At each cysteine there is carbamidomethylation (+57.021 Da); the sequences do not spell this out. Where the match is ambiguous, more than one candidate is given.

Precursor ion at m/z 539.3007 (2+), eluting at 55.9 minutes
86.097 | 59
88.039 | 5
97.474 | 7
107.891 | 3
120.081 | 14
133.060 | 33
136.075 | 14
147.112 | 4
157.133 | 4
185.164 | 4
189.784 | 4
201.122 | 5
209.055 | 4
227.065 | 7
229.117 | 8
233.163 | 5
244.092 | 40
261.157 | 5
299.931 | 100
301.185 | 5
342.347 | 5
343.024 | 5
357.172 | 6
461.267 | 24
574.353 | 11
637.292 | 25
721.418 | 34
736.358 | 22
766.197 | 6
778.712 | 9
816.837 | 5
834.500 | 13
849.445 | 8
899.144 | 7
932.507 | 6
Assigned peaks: 147.112 is y(1), 461.267 is y(4), 574.353 is y(5), 721.418 is y(6), 834.500 is y(7), 244.092 is b(2), 357.172 is b(3), 227.065 is b(2)-NH3, 88.039 is a(1), 201.122 is IS internal, 233.163 is LF-CO internal, 261.157 is LF internal, 86.097 is imm. L/I, 120.081 is imm. F
Candidates:
- DQLFISNIK, probability 0.99
PTMs: none
Molecular formula: C49H80N12O15
Monoisotopic mass: 1076.5866 Da
Error: +0.2 ppm
Bond coverage: 5 of 8
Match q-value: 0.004
Residues whose order the peaks leave open: D1-Q2, S6-I8

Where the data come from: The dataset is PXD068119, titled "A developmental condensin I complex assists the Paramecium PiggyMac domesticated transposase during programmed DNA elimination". The sample was sourced from Paramecium tetraurelia. Peptides were generated by digestion with trypsin. Recorded on timsTOF Pro 2.